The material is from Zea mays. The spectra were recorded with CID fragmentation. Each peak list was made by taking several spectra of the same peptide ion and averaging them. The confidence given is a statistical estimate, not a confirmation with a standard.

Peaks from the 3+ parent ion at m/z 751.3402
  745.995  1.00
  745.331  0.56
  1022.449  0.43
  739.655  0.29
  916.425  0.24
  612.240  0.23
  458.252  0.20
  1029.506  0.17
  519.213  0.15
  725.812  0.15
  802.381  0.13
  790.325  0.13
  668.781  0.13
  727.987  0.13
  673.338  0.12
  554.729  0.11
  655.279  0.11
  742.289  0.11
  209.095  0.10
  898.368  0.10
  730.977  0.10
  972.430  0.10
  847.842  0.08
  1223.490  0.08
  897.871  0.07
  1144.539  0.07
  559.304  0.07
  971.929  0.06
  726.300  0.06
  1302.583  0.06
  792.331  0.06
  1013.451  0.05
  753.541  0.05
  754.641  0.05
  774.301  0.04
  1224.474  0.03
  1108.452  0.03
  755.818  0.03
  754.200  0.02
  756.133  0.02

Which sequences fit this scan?
- AHTDETHGTSADINENTPVDK 99%

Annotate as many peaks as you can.
y4 at 458.25; y5 at 559.30; y6 at 673.34; y7 at 802.38; y8 at 916.43; y9 at 1029.51; y10 at 1144.54; y12 at 1302.58; y18++ at 971.93; y19++ at 1022.45; b2 at 209.10; b7 at 792.33; b10++ at 519.21; b11 at 1108.45; b11++ at 554.73; b12 at 1223.49; b12++ at 612.24; b13++ at 668.78; b14++ at 725.81; b15++ at 790.33; b17++ at 897.87; y19-H2O++ at 1013.45; b7-H2O at 774.30; parent-H2O+++ at 745.33; b17++ isotope at 898.37; y18++ isotope at 972.43; b12 isotope at 1224.47

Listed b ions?
b2, b7, b10, b11, b12, b13, b14, b15 and b17.